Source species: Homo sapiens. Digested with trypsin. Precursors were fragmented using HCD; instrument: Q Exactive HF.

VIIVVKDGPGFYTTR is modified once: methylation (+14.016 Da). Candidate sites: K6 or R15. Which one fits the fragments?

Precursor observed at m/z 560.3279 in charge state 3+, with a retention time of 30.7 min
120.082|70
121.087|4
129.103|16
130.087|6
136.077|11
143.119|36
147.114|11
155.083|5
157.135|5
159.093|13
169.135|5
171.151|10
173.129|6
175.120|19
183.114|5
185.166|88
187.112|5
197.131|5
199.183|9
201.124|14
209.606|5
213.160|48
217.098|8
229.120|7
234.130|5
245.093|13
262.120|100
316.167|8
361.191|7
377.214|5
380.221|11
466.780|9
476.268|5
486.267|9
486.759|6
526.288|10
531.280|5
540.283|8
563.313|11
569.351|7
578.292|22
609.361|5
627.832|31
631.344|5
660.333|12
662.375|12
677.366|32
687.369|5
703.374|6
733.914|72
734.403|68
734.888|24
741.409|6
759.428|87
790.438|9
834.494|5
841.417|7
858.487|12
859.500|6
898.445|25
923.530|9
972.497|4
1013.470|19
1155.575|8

site: K6 | peptide: VIIVVK(me)DGPGFYTTR. Checked against y1 at 175.120, y8 at 898.445 and y9 at 1013.470: K6 fits, no fit for R15.

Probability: 90%
Marked peaks:
120.082 → Imm-F
121.087 → Imm-F isotope
136.077 → Imm-Y
155.083 → int(GP)
175.120 → y1
185.166 → a2
213.160 → b2
377.214 → y3
540.283 → y4
578.292 → y10++
627.832 → y11++
677.366 → y12++
733.914 → y13++
790.438 → y14++
841.417 → y7
898.445 → y8
1013.470 → y9
1155.575 → y10